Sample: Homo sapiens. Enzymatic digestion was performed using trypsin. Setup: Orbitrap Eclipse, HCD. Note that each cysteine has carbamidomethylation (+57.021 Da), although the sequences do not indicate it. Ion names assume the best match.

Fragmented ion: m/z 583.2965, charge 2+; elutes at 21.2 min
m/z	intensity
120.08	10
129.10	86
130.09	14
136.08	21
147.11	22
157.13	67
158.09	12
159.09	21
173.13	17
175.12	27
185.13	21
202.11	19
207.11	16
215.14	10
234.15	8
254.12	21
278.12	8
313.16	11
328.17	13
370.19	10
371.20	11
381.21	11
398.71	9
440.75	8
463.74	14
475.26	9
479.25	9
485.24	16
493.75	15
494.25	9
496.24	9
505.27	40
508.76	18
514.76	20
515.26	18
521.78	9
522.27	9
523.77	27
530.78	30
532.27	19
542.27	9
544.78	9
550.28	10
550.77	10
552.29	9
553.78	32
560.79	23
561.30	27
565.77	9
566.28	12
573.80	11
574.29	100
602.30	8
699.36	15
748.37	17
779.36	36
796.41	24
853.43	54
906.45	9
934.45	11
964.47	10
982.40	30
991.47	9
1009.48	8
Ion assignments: 574.29 -> p-H2O++; 853.43 -> y8; 505.27 -> y9++; 175.12 -> y1; 796.41 -> y7; 159.09 -> Imm-W; 748.37 -> b7; 699.36 -> y6; 158.09 -> y1-NH3; 934.45 -> b8; 313.16 -> b2; 370.19 -> b3; 496.24 -> b9++; 398.71 -> y7++; 906.45 -> a8; 991.47 -> b9; 602.30 -> y5
Candidate: [Acetyl]-NRGPPPSWGR (confidence 0.80)